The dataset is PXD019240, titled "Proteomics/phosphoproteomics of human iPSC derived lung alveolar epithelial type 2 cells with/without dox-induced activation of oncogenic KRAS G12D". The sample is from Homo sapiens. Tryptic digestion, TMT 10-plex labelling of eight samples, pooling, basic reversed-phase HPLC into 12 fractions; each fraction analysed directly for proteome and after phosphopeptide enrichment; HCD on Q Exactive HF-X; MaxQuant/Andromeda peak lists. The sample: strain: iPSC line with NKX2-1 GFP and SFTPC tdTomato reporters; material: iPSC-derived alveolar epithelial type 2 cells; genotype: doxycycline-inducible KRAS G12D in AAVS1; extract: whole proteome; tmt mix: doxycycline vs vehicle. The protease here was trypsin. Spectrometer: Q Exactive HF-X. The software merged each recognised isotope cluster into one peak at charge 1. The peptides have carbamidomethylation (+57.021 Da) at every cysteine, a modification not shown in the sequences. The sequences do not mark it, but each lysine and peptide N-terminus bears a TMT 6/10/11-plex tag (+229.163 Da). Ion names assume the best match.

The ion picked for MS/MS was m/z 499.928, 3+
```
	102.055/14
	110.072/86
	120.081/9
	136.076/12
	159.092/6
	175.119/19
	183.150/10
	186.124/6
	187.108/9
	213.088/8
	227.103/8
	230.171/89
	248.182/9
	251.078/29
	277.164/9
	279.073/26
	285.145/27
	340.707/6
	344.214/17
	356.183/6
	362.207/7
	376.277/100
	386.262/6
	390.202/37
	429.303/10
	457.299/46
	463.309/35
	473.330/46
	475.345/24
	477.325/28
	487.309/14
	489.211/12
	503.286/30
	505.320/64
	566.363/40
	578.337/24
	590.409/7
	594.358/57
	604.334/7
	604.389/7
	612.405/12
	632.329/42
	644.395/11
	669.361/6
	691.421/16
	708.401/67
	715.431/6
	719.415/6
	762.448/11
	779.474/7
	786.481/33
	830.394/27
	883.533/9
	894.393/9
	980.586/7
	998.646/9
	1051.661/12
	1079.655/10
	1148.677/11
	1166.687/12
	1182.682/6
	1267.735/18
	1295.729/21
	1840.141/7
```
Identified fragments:
| m/z | ion |
|---|---|
| 376.277 | y1 |
| 230.171 | whole tag |
| 505.320 | y2 |
| 632.329 | b3 |
| 390.202 | b1 |
| 503.286 | b2 |
| 830.394 | b5-CH4SO |
| 487.309 | y2-H2O |
| 102.055 | imm(E) |
| 894.393 | b5 |
| 604.389 | y3 |
| 362.207 | a1 |
| 604.334 | a3 |
| 719.415 | y4 |
Top candidate: CLEM[Oxidation]DVEK
ID confidence: very strong, 99%
Share of listed intensity explained: 33%; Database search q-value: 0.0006; Observed mass: 1496.762 Da; Order not fixed by the main ion series: none